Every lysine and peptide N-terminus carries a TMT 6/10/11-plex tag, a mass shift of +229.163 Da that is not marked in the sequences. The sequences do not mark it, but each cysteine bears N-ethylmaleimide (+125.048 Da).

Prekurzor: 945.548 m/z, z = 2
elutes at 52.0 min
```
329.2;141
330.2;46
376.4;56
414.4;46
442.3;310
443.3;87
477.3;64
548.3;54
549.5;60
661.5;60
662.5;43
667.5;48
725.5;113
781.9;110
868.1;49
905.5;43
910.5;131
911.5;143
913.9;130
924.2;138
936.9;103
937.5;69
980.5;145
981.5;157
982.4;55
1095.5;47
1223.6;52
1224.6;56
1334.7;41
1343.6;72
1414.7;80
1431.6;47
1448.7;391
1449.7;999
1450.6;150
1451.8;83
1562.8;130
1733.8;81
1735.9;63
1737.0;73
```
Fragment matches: y1 = 376.4, y2 = 477.3, y3 = 548.3, y4 = 661.5, y7 = 980.5, y8 = 1095.5, y10 = 1223.6, y12 = 1448.7, y13 2+ = 781.9, b1 = 329.2, b2 = 442.3, b7 = 910.5, y11-NH3 = 1334.7, y12-NH3 = 1431.6, a2 = 414.4, b2 iso1 = 443.3
Peptide call: VIPQGADSTMLATK, high
Modified residues: only the fixed ones
Formula: C77[13C]8H146N18[15N]2O25S
Monoisotopic mass: 1889.0698 Da
Protein match: Nuclear pore complex protein Nup214 (Nup214, Q80U93)
Residues: 1066-1079
Protein's organism: Mus musculus
Observed mass: 1889.081 Da
Stretches of unproven order: P3-Q4, G5-A6, S8-M10

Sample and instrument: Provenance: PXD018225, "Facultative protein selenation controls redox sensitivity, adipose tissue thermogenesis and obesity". Taxon: Mus musculus. Proteins were proteolysed with trypsin. Fragmentation by CID; spectra measured on LTQ Orbitrap Velos. Low-resolution MS/MS; allow 0.5 m/z on fragment masses.